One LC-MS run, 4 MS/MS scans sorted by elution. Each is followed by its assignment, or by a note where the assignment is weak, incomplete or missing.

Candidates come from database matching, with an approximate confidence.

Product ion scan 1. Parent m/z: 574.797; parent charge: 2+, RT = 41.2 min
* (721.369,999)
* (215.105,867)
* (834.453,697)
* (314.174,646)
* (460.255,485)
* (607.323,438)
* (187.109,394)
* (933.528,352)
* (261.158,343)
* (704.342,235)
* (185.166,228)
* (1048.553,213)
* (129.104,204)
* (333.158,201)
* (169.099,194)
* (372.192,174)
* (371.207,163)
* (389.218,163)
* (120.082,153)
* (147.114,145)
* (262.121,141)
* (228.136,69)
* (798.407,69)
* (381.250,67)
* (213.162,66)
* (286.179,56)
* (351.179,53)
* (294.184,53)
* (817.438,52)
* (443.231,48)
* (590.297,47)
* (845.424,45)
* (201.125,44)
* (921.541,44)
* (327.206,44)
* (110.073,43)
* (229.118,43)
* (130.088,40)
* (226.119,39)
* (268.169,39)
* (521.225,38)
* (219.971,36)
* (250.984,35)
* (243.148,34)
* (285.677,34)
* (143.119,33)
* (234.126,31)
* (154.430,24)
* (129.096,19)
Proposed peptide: VDVINFAQNK via the M+1 peak (prob. 0.90)
PTMs: none; Matched intensity: 88%; Protein's organism: Homo sapiens; Measured neutral mass: 1147.579 Da (M+1 peak)
Peak identities: 120.082 (immonium F), 129.104 (y1-H2O), 130.088 (y1-NH3), 147.114 (y1), 185.166 (internal VI-CO), 187.109 (a2), 213.162 (internal VI), 215.105 (b2), 228.136 (internal IN), 234.126 (internal NF-CO), 243.148 (y2-H2O), 261.158 (y2), 262.121 (internal NF), 286.179 (a3), 314.174 (b3), 327.206 (internal VIN), 333.158 (internal NFA), 371.207 (y3-H2O), 372.192 (y3-NH3), 389.218 (y3), 443.231 (y4-NH3), 460.255 (y4), 590.297 (y5-NH3), 607.323 (y5), 704.342 (y6-NH3), 721.369 (y6), 834.453 (y7), 933.528 (y8), 1048.553 (y9)

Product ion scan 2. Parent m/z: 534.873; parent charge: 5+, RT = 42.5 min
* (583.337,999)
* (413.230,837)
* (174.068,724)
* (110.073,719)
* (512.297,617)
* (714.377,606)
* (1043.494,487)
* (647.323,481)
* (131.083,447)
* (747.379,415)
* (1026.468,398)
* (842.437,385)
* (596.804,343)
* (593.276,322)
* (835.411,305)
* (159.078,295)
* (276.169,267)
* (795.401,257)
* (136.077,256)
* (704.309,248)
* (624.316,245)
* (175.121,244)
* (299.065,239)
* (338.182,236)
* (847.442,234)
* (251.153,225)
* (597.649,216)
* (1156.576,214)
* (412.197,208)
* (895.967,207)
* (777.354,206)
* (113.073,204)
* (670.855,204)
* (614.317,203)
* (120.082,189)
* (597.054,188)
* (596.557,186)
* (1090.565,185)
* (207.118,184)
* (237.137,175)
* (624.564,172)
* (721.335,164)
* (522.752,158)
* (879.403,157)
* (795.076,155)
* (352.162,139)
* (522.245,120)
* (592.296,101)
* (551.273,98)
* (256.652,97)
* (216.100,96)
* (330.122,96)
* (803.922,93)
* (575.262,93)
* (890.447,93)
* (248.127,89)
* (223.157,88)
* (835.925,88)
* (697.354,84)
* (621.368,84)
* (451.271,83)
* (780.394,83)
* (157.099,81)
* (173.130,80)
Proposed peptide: ASQGSRYEPSITVHLW[Oxidation]QMAVHTR (prob. 0.75); ASQGSRYEPSITVHLWQM[Oxidation]AVHTR (prob. 0.10); ASQGSRYEPSITVH[Oxidation]LWQMAVHTR (prob. 0.10)
Protein's organism: Homo sapiens; Measured neutral mass: 2669.329 Da
Peak identities (first sequence): 110.073 (immonium H), 131.083 (a2), 136.077 (immonium Y), 159.078 (b2), 175.121 (y1), 207.118 (y3 2+), 216.100 (internal SQ), 223.157 (internal HL-CO), 237.137 (internal VH), 251.153 (internal HL), 256.652 (y4 2+), 276.169 (y2), 413.230 (y3), 451.271 (internal ITVH), 512.297 (y4), 583.337 (y5), 714.377 (y6), 795.401 (y20 3+), 842.437 (y7), 879.403 (b8)

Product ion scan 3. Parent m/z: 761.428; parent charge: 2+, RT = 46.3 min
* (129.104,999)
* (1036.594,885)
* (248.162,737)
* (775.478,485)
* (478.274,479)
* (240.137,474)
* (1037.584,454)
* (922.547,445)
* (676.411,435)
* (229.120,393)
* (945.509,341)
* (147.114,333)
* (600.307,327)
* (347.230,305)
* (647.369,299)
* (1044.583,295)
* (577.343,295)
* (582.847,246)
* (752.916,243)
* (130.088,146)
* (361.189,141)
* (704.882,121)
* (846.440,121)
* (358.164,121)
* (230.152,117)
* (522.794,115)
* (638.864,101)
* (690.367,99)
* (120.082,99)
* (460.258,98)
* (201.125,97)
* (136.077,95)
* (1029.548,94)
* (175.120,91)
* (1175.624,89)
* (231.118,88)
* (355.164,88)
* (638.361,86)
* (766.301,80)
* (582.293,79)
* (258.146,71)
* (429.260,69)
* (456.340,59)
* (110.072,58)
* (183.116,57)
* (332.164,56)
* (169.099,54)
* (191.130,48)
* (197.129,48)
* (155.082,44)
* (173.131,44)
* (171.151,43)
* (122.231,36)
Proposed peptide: IDEKNFVVVMVTK (prob. 0.99)
PTMs: none; Matched intensity: 87%; Measured neutral mass: 1520.841 Da
Peak identities: 120.082 (immonium F), 129.104 (y1-H2O), 130.088 (y1-NH3), 147.114 (y1), 201.125 (a2), 229.120 (b2), 230.152 (y2-H2O), 231.118 (internal VM), 240.137 (internal EK-H2O), 248.162 (y2), 258.146 (internal EK), 332.164 (internal MVT), 347.230 (y3), 358.164 (b3), 361.189 (internal NFV), 429.260 (internal VVVM), 460.258 (y4-H2O), 478.274 (y4), 522.794 (b9 2+), 577.343 (y5), 582.293 (b5-H2O), 582.847 (y10 2+), 600.307 (b5), 638.361 (y11-H2O 2+), 638.864 (y11-NH3 2+), 647.369 (y11 2+), 676.411 (y6), 704.882 (y12 2+), 752.916 (precursor-NH3 2+), 775.478 (y7), 846.440 (b7), 922.547 (y8), 945.509 (b8), 1036.594 (y9), 1044.583 (b9), 1175.624 (b10)

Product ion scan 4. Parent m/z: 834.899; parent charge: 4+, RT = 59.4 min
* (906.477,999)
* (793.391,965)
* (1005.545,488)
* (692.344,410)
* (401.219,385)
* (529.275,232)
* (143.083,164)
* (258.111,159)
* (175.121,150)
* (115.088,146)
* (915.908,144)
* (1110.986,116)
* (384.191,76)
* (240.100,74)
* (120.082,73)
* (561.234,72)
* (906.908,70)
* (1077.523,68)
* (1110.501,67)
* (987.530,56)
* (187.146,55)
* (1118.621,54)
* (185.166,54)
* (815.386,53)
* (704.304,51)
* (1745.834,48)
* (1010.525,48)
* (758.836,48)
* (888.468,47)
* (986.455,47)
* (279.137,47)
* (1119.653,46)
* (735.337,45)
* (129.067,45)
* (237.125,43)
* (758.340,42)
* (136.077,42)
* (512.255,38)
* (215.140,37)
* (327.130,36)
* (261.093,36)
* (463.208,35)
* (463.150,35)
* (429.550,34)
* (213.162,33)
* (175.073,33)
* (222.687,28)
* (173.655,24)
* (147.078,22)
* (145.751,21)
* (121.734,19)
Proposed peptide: AADSSFWEIADHGQIDSMEQLVLTYQPER (prob. 0.90)
PTMs: none; Matched intensity: 85%; Protein's organism: Homo sapiens; Measured neutral mass: 3335.567 Da
Peak identities: 115.088 (a2), 120.082 (immonium F), 136.077 (immonium Y), 143.083 (b2), 147.078 (internal SS-CO), 175.073 (internal SS), 175.121 (y1), 185.166 (internal LV-CO), 187.146 (internal LT-CO), 213.162 (internal LV), 215.140 (internal LT), 240.100 (b3-H2O), 258.111 (b3), 261.093 (internal ME), 327.130 (b4-H2O), 384.191 (y3-NH3), 401.219 (y3), 512.255 (y4-NH3), 529.275 (y4), 561.234 (b6-H2O), 692.344 (y5), 758.340 (b14 2+), 758.836 (b14 2+ isotope), 793.391 (y6), 888.468 (y7-H2O), 906.477 (y7), 906.908 (b17-H2O 2+), 915.908 (b17 2+), 987.530 (y8-H2O), 1005.545 (y8), 1118.621 (y9)

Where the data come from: Derived from Homo sapiens. The proteins were cleaved with trypsin. Acquired with HCD fragmentation.